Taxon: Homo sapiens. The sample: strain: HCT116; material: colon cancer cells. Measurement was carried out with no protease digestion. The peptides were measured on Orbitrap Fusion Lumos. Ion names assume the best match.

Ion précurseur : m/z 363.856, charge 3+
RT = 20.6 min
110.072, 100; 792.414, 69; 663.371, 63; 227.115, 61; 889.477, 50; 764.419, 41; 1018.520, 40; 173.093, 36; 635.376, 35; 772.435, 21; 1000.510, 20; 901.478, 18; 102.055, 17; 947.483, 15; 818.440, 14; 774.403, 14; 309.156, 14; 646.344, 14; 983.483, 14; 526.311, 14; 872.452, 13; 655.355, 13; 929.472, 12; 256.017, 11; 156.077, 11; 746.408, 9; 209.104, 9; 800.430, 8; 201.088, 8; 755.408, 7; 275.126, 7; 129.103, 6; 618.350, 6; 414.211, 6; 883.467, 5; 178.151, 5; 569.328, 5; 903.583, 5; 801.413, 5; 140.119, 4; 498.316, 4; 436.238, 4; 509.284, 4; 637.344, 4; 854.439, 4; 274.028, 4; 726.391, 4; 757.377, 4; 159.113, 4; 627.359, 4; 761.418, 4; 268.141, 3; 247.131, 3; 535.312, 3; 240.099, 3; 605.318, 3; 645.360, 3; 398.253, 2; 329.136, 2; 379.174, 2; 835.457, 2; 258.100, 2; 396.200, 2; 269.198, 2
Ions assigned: immonium H (110.072), y2+ (227.115), y7+ (889.477), y8+ (1018.520), a2+ (173.093), b8+ (1000.510), immonium E (102.055), b8-NH3+ (983.483), internal-QRLQ (526.311), y7-NH3+ (872.452), y2-H2O+ (209.104), b2+ (201.088), internal-EQR (414.211), b6+ (726.391), y6+ (761.418), internal-RLQH (535.312), y5+ (605.318), internal-QRL (398.253), internal-EQR-H2O (396.200)
Possible identities:
1. AEQRLQHHA | high
Modified residues: none
Monoisotopic mass: 1088.5475 Da
Matched intensity: 45%
Source protein: Triple functional domain protein (TRIO, O75962)
Residues: 824-832
Residues the ladder does not order: L5-Q6